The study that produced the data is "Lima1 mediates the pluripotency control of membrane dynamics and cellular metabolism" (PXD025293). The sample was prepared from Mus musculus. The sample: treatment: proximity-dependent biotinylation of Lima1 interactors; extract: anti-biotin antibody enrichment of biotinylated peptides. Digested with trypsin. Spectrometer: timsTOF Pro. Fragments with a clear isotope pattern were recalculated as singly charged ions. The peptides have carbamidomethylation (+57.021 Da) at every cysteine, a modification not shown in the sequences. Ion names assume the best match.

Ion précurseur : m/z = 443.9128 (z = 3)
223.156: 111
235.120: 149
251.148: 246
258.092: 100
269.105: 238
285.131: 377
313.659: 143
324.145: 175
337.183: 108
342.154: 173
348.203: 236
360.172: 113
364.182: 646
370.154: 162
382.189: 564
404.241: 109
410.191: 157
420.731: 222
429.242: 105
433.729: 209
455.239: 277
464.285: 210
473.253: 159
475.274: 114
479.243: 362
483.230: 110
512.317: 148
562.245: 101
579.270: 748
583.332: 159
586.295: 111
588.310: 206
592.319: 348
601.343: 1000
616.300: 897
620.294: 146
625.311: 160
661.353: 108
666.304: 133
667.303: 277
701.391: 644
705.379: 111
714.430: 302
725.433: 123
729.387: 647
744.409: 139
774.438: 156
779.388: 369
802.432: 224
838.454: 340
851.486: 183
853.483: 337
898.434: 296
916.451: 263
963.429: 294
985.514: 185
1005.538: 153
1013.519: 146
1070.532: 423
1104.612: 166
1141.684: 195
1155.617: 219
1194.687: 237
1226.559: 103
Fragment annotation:
464.29: y4
601.34: y5
714.43: y6
851.49: y7
269.11: b2
382.19: b3
479.24: b4
616.30: b5
729.39: b6
433.73: b7++
1013.52: b8
1070.53: b9
592.32: b10++
364.18: b3-H2O
588.31: a5
701.39: a6
985.51: a8
342.15: internal-HFG
348.20: internal-LPH
455.24: internal-LHFG
Peptide: HMLPHLHFGLK (firm)
Mods: none
Chemical formula: C63H96N18O12S
Monoisotopic mass: 1328.7176 Da
Precursor error: -0.8 ppm
Bonds covered: 9 of 10
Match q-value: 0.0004
Protein match: Lysine--tRNA ligase (Kars1, Q99MN1)
Organism: Mus musculus
Measured neutral mass: 1328.717 Da